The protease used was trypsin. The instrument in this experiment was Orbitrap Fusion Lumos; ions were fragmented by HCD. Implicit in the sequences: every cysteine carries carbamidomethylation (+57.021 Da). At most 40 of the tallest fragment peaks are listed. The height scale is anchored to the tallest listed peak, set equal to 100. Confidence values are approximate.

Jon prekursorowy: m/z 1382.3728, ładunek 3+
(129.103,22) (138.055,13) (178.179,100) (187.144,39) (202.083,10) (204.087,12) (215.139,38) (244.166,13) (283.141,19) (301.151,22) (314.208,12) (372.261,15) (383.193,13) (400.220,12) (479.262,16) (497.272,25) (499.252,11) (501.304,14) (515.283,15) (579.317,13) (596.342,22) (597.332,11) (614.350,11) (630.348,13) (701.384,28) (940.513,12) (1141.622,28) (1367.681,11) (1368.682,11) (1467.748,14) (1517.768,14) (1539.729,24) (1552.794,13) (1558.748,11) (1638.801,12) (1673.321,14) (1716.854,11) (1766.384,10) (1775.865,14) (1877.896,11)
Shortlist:
#1 TLVNSVVAQEAVTQIVEVGTMVTHVGDEN[-17.0265]GQAAIAEEKPK, very low
Neutral mass: 4144.097 Da
Annotated peaks:
(129.103,22) [y1-H2O] (138.055,13) [unassigned] (178.179,100) [unassigned] (187.144,39) [a2] (202.083,10) [int. NS] (204.087,12) [unassigned] (215.139,38) [b2] (244.166,13) [y2] (283.141,19) [int. VNS-H2O] (301.151,22) [int. VNS] (314.208,12) [b3] (372.261,15) [y3] (383.193,13) [unassigned] (400.220,12) [int. VNSV] (479.262,16) [unassigned] (497.272,25) [b5-H2O] (499.252,11) [unassigned] (501.304,14) [y4] (515.283,15) [b5] (579.317,13) [unassigned] (596.342,22) [b6-H2O] (597.332,11) [unassigned] (614.350,11) [b6] (630.348,13) [y5] (701.384,28) [y6] (940.513,12) [unassigned] (1141.622,28) [y11] (1367.681,11) [y13] (1368.682,11) [y13 iso1] (1467.748,14) [unassigned] (1517.768,14) [unassigned] (1539.729,24) [y15] (1552.794,13) [y30^2] (1558.748,11) [unassigned] (1638.801,12) [y16] (1673.321,14) [unassigned] (1716.854,11) [y33^2] (1766.384,10) [y34^2] (1775.865,14) [y17] (1877.896,11) [unassigned]